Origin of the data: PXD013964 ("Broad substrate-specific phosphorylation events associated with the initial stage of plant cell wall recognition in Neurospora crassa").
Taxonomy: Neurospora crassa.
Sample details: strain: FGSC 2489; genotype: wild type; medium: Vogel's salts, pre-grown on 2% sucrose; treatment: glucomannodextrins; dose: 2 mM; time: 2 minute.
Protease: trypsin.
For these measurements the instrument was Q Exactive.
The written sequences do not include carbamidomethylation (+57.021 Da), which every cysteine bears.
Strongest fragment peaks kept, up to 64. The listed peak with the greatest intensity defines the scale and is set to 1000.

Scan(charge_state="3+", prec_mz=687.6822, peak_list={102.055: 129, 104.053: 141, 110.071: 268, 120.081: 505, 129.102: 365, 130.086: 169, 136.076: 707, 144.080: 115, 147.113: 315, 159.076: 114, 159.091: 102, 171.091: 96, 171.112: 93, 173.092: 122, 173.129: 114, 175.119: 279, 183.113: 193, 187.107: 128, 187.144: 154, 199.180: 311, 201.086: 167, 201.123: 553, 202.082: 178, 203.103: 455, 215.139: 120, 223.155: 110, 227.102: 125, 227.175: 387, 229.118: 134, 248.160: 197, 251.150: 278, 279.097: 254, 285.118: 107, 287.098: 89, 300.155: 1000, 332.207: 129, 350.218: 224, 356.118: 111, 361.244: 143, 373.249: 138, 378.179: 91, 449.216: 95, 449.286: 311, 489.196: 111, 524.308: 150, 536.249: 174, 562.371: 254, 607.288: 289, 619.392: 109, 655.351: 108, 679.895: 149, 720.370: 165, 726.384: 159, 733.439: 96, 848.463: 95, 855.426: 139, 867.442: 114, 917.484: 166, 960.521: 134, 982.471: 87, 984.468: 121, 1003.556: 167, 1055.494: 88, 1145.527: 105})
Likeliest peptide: HLVVIGGGDSAAEEAMYLTK
Conf.: 99%
Calculated monoisotopic mass: 2060.0248 Da
Error: -0.0 ppm
Intensity explained: 41%
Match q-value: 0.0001
Measured neutral mass: 2060.025 Da
Residues whose order the peaks leave open: H1-L2, S10-A12
Assignments: Imm-Y at 136.076 | y1-H2O at 129.102 | y1 at 147.113 | b4 at 449.286 | y11++ at 607.288 | b2 at 251.150 | Imm-H at 110.071 | b5 at 562.371 | b3 at 350.218 | y2 at 248.160 | y1-NH3 at 130.086 | b10-H2O at 917.484 | y6 at 726.384 | y4 at 524.308 | y3 at 361.244 | Imm-M at 104.053 | y7 at 855.426 | Imm-E at 102.055 | b3-H2O at 332.207 | y8 at 984.468 | a2 at 223.155 | b6 at 619.392 | y5 at 655.351 | b8 at 733.439 | b9 at 848.463 | int. GGGD at 287.098